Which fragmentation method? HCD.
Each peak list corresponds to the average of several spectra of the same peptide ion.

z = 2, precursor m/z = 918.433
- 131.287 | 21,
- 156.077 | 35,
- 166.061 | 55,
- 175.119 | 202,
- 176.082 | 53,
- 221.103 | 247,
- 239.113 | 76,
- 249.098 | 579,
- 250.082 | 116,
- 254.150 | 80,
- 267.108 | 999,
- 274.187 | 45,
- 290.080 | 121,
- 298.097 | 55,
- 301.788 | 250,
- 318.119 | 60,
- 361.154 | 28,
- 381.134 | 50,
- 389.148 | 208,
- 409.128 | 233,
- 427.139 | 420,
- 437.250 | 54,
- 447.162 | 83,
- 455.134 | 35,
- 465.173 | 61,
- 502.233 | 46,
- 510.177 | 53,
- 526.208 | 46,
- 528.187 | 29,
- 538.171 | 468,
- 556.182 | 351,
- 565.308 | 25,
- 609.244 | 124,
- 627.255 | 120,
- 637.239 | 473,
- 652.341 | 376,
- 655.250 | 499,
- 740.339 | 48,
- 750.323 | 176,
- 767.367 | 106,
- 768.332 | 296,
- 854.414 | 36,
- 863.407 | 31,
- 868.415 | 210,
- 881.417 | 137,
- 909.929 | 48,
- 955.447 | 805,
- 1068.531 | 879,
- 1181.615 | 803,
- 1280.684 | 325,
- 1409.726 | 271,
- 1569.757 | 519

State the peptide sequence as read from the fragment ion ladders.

For precursor m/z 918.433 and charge 2+: neutral mass 1834.851 Da.

y series | from C-terminus | start H2O + H+ (19.018):
y1 175.119: +156.101 = R
y2 274.187: +99.068 = V
y3 437.250: +163.063 = Y
y4 565.308: +128.058 = Q
y5 652.341: +87.033 = S
y6 767.367: +115.026 = D
y7 868.415: +101.048 = T
y8 955.447: +87.032 = S
y9 1068.531: +113.084 = L/I
y10 1181.615: +113.084 = L/I
y11 1280.684: +99.069 = V
y12 1409.726: +129.042 = E
y? 1569.757: +160.031 = a gap that fits C + G (order open)
Delta (MH+ - last y): 266.10 = a gap that fits E + H (order open)

Stepping through the b ions from the N-terminus, beginning from a proton (1.007):
b2 267.108: +266.101 = a gap that fits E + H (order open)
b? 427.139: +160.031 = a gap that fits C + G (order open)
b? 556.182: +129.043 = E
b? 655.250: +99.068 = V
b? 768.332: +113.082 = L/I
b? 881.417: +113.085 = L/I

That gives [266.101][160.031]EVLLSTDSQYVR; these steps do not settle the rest. Any L could be I.

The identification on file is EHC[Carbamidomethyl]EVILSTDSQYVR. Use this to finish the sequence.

Gap 266.101 -> EH (266.102)
Gap 160.031 -> C[Carbamidomethyl] (160.031)
Peptide mass: 1834.852 Da (calculated).

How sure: 99%
Peak assignments: 175.119 -> y1, 274.187 -> y2, 437.250 -> y3, 565.308 -> y4, 652.341 -> y5, 767.367 -> y6, 868.415 -> y7, 955.447 -> y8, 1068.531 -> y9, 1181.615 -> y10, 1280.684 -> y11, 1409.726 -> y12, 1569.757 -> y13, 267.108 -> b2, 427.139 -> b3, 556.182 -> b4, 655.250 -> b5, 768.332 -> b6, 881.417 -> b7, 249.098 -> b2-18, 409.128 -> b3-18, 538.171 -> b4-18, 637.239 -> b5-18, 750.323 -> b6-18, 863.407 -> b7-18, 239.113 -> a2, 528.187 -> a4, 627.255 -> a5, 740.339 -> a6, 290.080 -> int(C[Carbamidomethyl]E), 298.097 -> int(HC[Carbamidomethyl]), 389.148 -> int(C[Carbamidomethyl]EV), 502.233 -> int(C[Carbamidomethyl]EVI), 526.208 -> int(HC[Carbamidomethyl]EV)